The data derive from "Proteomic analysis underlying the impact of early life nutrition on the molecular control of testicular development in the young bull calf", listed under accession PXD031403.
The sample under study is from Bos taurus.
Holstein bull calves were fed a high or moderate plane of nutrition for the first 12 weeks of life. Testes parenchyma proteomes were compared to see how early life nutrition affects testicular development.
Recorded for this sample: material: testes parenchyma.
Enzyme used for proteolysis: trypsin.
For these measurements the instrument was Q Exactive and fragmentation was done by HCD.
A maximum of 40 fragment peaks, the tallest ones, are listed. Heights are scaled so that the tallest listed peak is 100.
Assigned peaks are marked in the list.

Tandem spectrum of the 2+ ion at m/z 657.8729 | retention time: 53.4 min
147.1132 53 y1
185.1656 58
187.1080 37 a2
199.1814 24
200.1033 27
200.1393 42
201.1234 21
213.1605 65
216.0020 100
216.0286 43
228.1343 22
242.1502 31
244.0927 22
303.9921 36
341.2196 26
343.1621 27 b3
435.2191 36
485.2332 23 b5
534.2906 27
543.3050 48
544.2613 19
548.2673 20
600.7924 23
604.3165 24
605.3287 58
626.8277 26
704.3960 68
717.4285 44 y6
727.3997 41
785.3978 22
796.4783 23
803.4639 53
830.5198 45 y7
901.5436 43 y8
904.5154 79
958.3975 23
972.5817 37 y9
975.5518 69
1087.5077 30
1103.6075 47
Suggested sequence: DVQAALTLAREK
Confidence in the match: strong, 90%
PTMs: none
Theoretical neutral mass: 1313.7303 Da
Error: +0.7 ppm
Bond coverage: 5 of 11
Species: Bos taurus
Neutral mass: 1313.731 Da
Order not shown by the fragments: D1-Q3, T7-E11
Apparently also in the isolation window: VLQATVVAVGSGSK/2 at m/z 658.38, with b2 213.1605, b3 341.2196, y5 435.2191, y6 534.2906, y7 605.3287, y8 704.3960, y9 803.4639, y10 904.5154, y11 975.5518, y12 1103.6075